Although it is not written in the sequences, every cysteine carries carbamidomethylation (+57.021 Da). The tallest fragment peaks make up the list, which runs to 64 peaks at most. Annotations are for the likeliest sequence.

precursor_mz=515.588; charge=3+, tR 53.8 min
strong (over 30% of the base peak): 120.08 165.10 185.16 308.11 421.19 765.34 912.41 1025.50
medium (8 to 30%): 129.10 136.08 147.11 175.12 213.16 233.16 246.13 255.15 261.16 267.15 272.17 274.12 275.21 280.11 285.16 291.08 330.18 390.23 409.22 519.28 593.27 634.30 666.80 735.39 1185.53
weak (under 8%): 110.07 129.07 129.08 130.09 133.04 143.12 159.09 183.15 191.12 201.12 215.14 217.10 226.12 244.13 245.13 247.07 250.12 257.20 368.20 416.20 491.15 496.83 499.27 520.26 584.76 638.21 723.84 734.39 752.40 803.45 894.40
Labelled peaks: y1 +K at 147.11; y2 +K at 275.21; y3 +D at 390.23; y4 +E at 519.28; y5 +D at 634.30; y6 +M at 765.34; y7 +F at 912.41; y8 +L at 1025.50; y9 +C at 1185.53; y9++ at 593.27; y10++ +F at 666.80; b2 +VI at 213.16; b4 +FC at 520.26; y1-H2O at 129.10; y1-NH3 at 130.09; y2-H2O at 257.20; y7-H2O at 894.40; y9-NH3++ at 584.76; a2 at 185.16; internal-IF-CO at 233.16; internal-DK at 244.13; internal-CL-CO at 246.13; internal-MD at 247.07; internal-IF at 261.16; internal-CL at 274.12; internal-FC-CO at 280.11; internal-FC at 308.11; internal-IFC at 421.19; internal-MDED at 491.15; immonium F at 120.08; immonium C(cam) at 133.04
Proposed peptides:
  VIFCLFMDEDKK, high
Mods: only the fixed ones; Formula: C70H109N15O20S2; Matched intensity: 71%; Cleavages seen: 10 of 11; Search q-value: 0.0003; Measured neutral mass: 1543.742 Da

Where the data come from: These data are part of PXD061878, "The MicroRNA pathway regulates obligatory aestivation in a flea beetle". The sample comes from Psylliodes chrysocephalus. Recorded for this sample: material: whole body, adult females (pool of 4). Protease used: trypsin. Instrument = Q Exactive; fragmentation = HCD.